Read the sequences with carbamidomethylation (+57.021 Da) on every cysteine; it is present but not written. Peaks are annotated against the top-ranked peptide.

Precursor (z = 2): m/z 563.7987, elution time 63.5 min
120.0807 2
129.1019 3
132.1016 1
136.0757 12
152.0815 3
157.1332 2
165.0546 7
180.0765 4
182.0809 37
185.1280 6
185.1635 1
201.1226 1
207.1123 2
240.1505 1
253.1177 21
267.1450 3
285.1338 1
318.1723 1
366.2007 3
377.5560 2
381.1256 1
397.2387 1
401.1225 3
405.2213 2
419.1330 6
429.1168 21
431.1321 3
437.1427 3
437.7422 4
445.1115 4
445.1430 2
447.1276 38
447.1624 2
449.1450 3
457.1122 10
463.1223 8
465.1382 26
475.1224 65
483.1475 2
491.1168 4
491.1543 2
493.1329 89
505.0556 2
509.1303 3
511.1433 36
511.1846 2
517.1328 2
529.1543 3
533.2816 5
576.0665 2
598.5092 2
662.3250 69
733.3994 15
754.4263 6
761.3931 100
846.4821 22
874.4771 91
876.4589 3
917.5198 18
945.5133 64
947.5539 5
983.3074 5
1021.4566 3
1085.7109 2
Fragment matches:
* 182.08 = y1+
* 253.12 = y2+
* 366.20 = y3+
* 405.22 = b3+
* 533.28 = b4+
* 267.15 = b4++
* 662.33 = b5+
* 761.39 = b6+
* 874.48 = b7+
* 437.74 = b7++
* 945.51 = b8+
* 733.40 = a6+
* 846.48 = a7+
* 917.52 = a8+
* 157.13 = int(LA-CO)
* 185.13 = int(LA)
* 120.08 = imm F
* 136.08 = imm Y
Interpretation: RTFQEVLAY
Certainty: confident
Molecular formula: C52H79N13O15
Calculated monoisotopic mass: 1125.5819 Da
Error: +0.9 ppm
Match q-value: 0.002
From protein: Focadhesin (FOCAD, Q5VW36)
Position in protein: 1181-1189
Precursor neutral mass: 1125.583 Da
Order taken from the database: R1-F3

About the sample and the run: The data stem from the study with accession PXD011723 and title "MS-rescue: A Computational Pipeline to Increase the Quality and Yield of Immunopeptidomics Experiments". The sample derives from Homo sapiens. Sample preparation did not include digestion with a protease. The experiment used Orbitrap Fusion Lumos as its mass spectrometer.